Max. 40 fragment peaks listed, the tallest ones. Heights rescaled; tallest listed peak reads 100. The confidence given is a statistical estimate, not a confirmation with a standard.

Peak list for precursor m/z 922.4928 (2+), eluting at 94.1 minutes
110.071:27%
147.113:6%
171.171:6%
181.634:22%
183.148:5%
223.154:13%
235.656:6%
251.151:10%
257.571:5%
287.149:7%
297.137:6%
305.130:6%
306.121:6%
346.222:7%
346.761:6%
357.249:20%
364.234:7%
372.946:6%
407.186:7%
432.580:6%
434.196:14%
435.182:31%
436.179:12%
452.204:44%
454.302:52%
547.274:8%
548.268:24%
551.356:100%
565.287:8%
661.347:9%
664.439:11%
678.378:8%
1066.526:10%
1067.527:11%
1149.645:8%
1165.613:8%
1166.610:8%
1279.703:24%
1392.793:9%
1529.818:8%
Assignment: QWHITVNGEDIPPPIK [0.90]
PTMs: none; Elemental formula: C85H130N22O24; Monoisotopic mass: 1842.9628 Da; Matched intensity: 60%; Bonds covered: 7 of 15; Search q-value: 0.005
Matched peaks:
551.356 → y5
454.302 → y4
452.204 → b3
435.182 → b3-NH3
110.071 → immonium H
357.249 → y3
434.196 → b3-H2O
223.154 → internal-HI-CO
664.439 → y6
251.151 → internal-HI
565.287 → b4
547.274 → b4-H2O
287.149 → a2
297.137 → b2-H2O
147.113 → y1

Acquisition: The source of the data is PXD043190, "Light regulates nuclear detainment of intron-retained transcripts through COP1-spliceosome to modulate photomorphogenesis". Species: Arabidopsis thaliana. Conditions of this sample: genotype: DCS2 overexpression (YFP tag); treatment: immunoprecipitation bait DCS2 (YFP tag). The sample was digested using trypsin. MS/MS on Orbitrap Fusion, fragmentation by HCD.